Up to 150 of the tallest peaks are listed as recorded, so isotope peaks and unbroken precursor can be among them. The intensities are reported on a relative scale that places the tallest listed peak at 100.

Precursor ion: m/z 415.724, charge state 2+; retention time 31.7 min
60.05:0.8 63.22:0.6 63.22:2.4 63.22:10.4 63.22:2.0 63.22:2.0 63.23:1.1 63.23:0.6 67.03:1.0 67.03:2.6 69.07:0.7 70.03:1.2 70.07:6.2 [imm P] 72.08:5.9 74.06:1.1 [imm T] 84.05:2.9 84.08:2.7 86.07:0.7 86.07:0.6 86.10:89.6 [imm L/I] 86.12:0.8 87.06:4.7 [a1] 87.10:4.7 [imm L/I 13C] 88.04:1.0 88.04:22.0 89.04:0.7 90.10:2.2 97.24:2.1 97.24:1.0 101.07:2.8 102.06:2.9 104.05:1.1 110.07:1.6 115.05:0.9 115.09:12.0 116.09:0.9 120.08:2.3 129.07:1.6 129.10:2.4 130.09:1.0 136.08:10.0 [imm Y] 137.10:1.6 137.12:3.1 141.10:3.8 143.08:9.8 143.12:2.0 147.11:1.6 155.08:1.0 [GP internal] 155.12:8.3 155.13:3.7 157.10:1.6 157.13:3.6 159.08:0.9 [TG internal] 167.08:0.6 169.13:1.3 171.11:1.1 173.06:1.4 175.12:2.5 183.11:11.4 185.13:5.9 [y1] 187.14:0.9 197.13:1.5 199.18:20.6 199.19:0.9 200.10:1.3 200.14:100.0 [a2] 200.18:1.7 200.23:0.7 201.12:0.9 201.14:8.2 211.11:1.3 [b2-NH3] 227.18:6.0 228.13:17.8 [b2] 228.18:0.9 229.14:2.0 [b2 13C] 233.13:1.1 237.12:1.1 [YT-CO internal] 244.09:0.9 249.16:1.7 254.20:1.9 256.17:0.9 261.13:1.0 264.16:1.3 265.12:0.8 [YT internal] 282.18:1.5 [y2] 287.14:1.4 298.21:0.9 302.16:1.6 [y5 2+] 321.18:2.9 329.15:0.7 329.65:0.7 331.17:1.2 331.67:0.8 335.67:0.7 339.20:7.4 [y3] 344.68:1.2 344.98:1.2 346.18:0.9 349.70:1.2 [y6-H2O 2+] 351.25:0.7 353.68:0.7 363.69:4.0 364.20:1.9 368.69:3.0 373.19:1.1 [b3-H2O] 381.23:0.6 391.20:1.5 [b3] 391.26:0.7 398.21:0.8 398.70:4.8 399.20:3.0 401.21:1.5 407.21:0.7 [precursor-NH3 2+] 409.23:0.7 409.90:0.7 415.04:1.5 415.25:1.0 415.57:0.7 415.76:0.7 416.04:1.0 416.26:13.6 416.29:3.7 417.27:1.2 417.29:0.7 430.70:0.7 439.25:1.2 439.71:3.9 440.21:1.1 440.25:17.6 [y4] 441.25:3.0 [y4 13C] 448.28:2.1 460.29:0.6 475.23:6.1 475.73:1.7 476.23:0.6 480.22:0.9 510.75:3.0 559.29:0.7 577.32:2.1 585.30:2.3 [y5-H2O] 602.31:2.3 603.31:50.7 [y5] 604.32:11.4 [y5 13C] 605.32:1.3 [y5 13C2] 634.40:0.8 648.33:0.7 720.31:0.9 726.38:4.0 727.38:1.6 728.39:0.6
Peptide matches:
- NIYTGPR(+10.01) (confidence 98%)
Mods: a heavy SILAC label on R7 | Molecular formula: C30[13C]6H57N7[15N]4O11 | Bonds covered: 5 of 6 | Protein: Large subunit GTPase 1 homolog (Ns3, Q9W590) | Species: Drosophila melanogaster | Neutral mass: 829.433 Da | Order not fixed by the main ion series: N1-I2

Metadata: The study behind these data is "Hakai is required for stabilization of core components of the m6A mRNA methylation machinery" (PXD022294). The sample derives from Drosophila melanogaster. Recorded for this sample: strain: S2R+; material: cells; silac mix: Hakai knockdown (heavy) vs lacZ control knockdown (light), forward. Protein digestion was performed with trypsin. Spectra from Q Exactive Plus, fragmentation method HCD.